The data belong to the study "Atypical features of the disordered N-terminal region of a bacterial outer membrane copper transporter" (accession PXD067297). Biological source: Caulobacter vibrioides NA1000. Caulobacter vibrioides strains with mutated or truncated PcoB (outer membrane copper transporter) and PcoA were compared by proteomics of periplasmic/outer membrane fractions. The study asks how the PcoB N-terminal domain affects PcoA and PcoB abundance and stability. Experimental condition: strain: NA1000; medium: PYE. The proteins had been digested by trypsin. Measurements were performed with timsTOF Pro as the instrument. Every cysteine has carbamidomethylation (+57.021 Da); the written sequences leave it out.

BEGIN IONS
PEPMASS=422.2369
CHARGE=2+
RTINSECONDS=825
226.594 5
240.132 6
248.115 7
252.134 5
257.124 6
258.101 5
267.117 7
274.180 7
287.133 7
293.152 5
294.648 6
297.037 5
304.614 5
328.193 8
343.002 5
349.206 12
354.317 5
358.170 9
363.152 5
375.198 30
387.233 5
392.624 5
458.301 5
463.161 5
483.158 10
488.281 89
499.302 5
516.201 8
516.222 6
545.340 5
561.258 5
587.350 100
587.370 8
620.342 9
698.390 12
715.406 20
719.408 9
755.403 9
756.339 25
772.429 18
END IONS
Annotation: {"257.12": "b3", "287.13": "y2-NH3", "349.21": "y6-H2O 2+", "358.17": "y3-NH3", "375.20": "y3", "488.28": "y4", "587.35": "y5", "715.41": "y6", "755.40": "y7-NH3", "772.43": "y7"}
Top hit: AGQVLAER
ID confidence: confident, 99%
Close rivals: none close
Formula: C35H62N12O12
Calculated mass: 842.4610 Da
Mass error: -2.1 ppm
Cleavages seen: 5 of 7
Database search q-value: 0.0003
Protein: L-serine dehydratase (CCNA_03206, A0A0H3CB11)
Organism: Caulobacter vibrioides
Order taken from the database: A6-R8